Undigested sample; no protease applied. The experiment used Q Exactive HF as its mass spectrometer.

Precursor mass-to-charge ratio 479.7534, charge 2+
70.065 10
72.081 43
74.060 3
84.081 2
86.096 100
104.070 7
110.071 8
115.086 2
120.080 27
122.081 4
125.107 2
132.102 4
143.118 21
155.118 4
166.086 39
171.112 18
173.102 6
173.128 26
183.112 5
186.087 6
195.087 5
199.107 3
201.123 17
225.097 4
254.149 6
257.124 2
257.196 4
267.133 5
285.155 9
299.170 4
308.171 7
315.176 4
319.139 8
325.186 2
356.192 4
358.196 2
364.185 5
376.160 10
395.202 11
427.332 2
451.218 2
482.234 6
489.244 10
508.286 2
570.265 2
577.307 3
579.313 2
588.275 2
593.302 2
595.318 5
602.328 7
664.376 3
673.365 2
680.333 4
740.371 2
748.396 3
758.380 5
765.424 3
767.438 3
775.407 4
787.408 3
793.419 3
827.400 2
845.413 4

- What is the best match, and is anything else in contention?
  LSAVHSPTF - secure

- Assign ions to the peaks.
  L/I immonium = 86.096, V immonium = 72.081, y1+ = 166.086, F immonium = 120.080, a2+ = 173.128, internal-AV-CO = 143.118, internal-AV = 171.112, b2+ = 201.123, internal-SAVH = 395.202, P immonium = 70.065, H immonium = 110.071, internal-AVH = 308.171, b3-H2O+ = 254.149, b6+ = 595.318, y3+ = 364.185, b2-H2O+ = 183.112, y7+ = 758.380, y2+ = 267.133, b8-H2O+ = 775.407, internal-HS = 225.097, y8+ = 845.413, b8+ = 793.419, a8+ = 765.424, T immonium = 74.060, internal-PT = 199.107, b6-H2O+ = 577.307, b5+ = 508.286, y4+ = 451.218, y5+ = 588.275, y8-H2O+ = 827.400, y5-H2O+ = 570.265, y7-H2O+ = 740.371

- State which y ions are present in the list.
  y1, y2, y3, y4, y5, y7 and y8.

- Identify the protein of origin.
  Ribonucleoprotein PTB-binding 1 (RAVER1, Q8IY67, Homo sapiens), residues 242 to 250.